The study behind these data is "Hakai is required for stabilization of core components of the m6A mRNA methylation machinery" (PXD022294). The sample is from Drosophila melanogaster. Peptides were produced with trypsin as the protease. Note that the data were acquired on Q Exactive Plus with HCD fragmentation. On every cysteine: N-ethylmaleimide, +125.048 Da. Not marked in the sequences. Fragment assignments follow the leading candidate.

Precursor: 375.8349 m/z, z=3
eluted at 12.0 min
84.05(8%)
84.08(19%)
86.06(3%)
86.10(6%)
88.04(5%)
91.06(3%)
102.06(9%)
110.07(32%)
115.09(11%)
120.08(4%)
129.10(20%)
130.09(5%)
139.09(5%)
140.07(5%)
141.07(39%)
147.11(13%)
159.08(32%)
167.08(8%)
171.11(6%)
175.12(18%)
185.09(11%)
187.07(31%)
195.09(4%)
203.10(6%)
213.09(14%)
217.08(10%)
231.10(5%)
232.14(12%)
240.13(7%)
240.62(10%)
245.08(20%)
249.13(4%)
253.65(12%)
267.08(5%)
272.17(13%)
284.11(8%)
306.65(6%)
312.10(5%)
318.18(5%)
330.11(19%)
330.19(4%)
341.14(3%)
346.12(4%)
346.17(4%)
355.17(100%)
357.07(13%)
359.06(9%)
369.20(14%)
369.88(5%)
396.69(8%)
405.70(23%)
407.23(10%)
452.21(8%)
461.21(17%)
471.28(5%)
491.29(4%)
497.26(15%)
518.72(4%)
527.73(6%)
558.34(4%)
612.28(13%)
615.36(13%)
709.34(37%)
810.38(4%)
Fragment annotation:
m/z 175.12: y1 +R
m/z 232.14: y2 +G
m/z 369.20: y3 +H
m/z 497.26: y4 +Q
m/z 249.13: y4^2
m/z 612.28: y5 +D
m/z 306.65: y5^2
m/z 709.34: y6 +P
m/z 355.17: y6^2
m/z 810.38: y7 +T
m/z 405.70: y7^2
m/z 527.73: y9^2 +DE
m/z 187.07: b2 +AD
m/z 240.62: y4-NH3^2
m/z 346.17: y6-H2O^2
m/z 396.69: y7-H2O^2
m/z 461.21: y8-H2O^2
m/z 518.72: y9-H2O^2
m/z 159.08: a2
m/z 185.09: int PD-CO
m/z 195.09: int HG
m/z 203.10: int ET-CO
m/z 213.09: int PD
m/z 217.08: int DE-CO
m/z 231.10: int ET
m/z 245.08: int DE
m/z 341.14: int PDQ
m/z 346.12: int DET
m/z 84.05: imm E-H2O
m/z 88.04: imm D
m/z 102.06: imm E
m/z 110.07: imm H
Potential peptides:
* ADETPDQHGR (99%)
Precursor error: -1.6 ppm; Explained intensity: 62%; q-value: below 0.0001; From protein: Protein transport protein Sec31A (Sec31, A0A0B4LEZ1); Location: 437-446